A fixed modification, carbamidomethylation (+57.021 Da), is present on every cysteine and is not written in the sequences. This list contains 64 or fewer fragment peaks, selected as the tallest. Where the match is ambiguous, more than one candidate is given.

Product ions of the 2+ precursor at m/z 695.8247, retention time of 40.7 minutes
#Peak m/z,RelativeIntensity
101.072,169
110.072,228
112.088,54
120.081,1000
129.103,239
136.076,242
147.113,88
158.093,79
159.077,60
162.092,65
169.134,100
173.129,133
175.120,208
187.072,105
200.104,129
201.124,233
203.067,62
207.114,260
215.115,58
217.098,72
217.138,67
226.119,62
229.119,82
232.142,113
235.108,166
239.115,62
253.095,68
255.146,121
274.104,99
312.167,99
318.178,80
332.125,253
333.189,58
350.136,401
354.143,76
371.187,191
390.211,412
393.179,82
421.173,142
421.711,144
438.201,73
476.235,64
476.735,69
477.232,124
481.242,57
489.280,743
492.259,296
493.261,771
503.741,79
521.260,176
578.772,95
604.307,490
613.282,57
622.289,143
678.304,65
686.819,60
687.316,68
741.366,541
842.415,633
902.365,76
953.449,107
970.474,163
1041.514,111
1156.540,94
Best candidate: FSDAQTHDVGTGR
Chance of being right: 99%
PTMs: none | Monoisotopic mass: 1389.6273 Da | Precursor mass error: +5.4 ppm | Share of listed intensity explained: 74% | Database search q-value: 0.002 | Observed mass: 1389.635 Da | Termini: one end was not made by the enzyme
Labelled peaks: y1 at 175.120; y2 at 232.142; y3 at 333.189; y4 at 390.211; y5 at 489.280; y6 at 604.307; y7 at 741.366; y7++ at 371.187; y8 at 842.415; y8++ at 421.711; y9 at 970.474; y10 at 1041.514; y10++ at 521.260; y11 at 1156.540; y11++ at 578.772; y12++ at 622.289; b2 at 235.108; b3 at 350.136; b4 at 421.173; b8 at 902.365; y1-NH3 at 158.093; y2-NH3 at 215.115; y9-NH3 at 953.449; y9-H2O++ at 476.735; y9-NH3++ at 477.232; y12-H2O++ at 613.282; b2-H2O at 217.098; b3-H2O at 332.125; a2 at 207.114; a4 at 393.179; parent-H2O++ at 686.819; parent-NH3++ at 687.316; int. GT at 159.077; int. DA at 187.072; int. AQ at 200.104; int. SD at 203.067; int. TH at 239.115; int. HD at 253.095; int. SDA at 274.104; int. THD at 354.143; Imm-Q at 101.072; Imm-H at 110.072; Imm-R-NH3 at 112.088; Imm-F at 120.081

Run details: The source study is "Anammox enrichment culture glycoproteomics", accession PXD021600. The study's record names Candidatus Kuenenia stuttgartensis and Candidatus Brocadia sapporoensis. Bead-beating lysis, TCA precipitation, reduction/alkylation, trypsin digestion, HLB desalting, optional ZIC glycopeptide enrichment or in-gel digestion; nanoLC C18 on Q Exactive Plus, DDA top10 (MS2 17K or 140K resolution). Sample conditions: material: enrichment culture biomass. The proteins underwent trypsin digestion. How were the ions fragmented? By HCD.